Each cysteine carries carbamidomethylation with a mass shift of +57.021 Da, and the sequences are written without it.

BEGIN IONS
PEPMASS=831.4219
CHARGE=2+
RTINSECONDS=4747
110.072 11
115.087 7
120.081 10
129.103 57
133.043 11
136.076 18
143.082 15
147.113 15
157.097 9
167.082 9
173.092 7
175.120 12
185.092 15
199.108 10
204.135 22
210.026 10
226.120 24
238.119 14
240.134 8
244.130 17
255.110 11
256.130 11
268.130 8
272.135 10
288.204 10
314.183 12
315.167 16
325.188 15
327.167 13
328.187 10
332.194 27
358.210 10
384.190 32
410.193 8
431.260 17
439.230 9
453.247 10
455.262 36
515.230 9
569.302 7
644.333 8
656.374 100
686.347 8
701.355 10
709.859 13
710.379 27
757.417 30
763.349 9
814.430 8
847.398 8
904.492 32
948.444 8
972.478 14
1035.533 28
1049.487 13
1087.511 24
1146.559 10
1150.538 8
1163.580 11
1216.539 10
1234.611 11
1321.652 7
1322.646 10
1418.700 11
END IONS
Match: AATPSAQMFTPQVQGK - 0.99
PTMs: none
Elemental formula: C72H116N20O23S
Calculated monoisotopic mass: 1660.8243 Da
Mass error: +3.0 ppm
Backbone bonds with an ion: 13 of 15
Protein: AP-3 complex subunit beta (DPMN_186652, A0A9D4DQQ3)
Location: 980-995
Observed mass: 1660.829 Da
Assigned peaks:
- a(2), 115.087
- imm(F), 120.081
- y(1)-H2O, 129.103
- b(2), 143.082
- y(1), 147.113
- internal-PS-CO, 157.097
- internal-PS-H2O, 167.082
- internal-AT, 173.092
- internal-PS, 185.092
- internal-TP, 199.108
- y(2), 204.135
- b(3)-H2O, 226.120
- internal-PSA-H2O, 238.119
- b(3), 244.130
- internal-PSA, 256.130
- y(3)-H2O, 314.183
- y(3)-NH3, 315.167
- internal-PQV, 325.188
- internal-TPQ, 327.167
- y(3), 332.194
- internal-PSAQ, 384.190
- y(4), 431.260
- internal-PQVQ, 453.247
- internal-PSAQM, 515.230
- y(6), 656.374
- y(13)-NH3 2+, 701.355
- y(13) 2+, 709.859
- y(7), 757.417
- y(8), 904.492
- y(9), 1035.533
- y(10)-NH3, 1146.559
- y(10), 1163.580
- y(11), 1234.611
- y(12), 1321.652
- y(12) M+1, 1322.646
- y(13), 1418.700

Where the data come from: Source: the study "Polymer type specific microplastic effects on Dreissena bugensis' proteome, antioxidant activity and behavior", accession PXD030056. Sample organism: Dreissena rostriformis bugensis. Conditions of this sample: material: digestive gland. Enzymatic digestion was performed using trypsin. Acquisition was done on Q Exactive HF-X.